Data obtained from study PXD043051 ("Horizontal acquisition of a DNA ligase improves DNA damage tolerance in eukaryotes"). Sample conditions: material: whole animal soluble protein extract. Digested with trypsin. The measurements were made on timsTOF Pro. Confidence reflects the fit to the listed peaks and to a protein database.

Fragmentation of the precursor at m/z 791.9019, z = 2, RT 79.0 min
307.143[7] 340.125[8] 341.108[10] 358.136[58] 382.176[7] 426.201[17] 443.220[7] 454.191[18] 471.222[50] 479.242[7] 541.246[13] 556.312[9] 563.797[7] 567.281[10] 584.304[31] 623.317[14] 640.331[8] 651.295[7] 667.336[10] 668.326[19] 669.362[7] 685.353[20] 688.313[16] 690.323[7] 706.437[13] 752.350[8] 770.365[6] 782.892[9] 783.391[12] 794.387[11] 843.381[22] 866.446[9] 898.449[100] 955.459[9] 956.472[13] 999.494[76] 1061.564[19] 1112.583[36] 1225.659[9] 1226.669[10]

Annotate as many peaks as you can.
y2 +C[Carbamidomethyl]K	307.14
y4 +YA	541.25
y5 +F	688.31
y7 +PL	898.45
y8 +T	999.49
y9 +L	1112.58
y10 +L	1225.66
b3 +DNQ	358.14
b4 +L	471.22
b5 +L	584.30
b6 +T	685.35
b3-H2O	340.13
b3-NH3	341.11
b4-NH3	454.19
b5-NH3	567.28
b6-H2O	667.34
b6-NH3	668.33
a5	556.31
prec-H2O++	782.89
prec-NH3++	783.39
internal-FYA	382.18
y10 iso1	1226.67

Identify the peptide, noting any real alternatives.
{"DNQLLTPLFYAC[Carbamidomethyl]K": "99%"}
Probable co-eluting peptide: QQTLEDQIVAANPVLEAYGNAK (3+), giving y6 623.32, b7 843.38, b8 956.47, y10 1061.56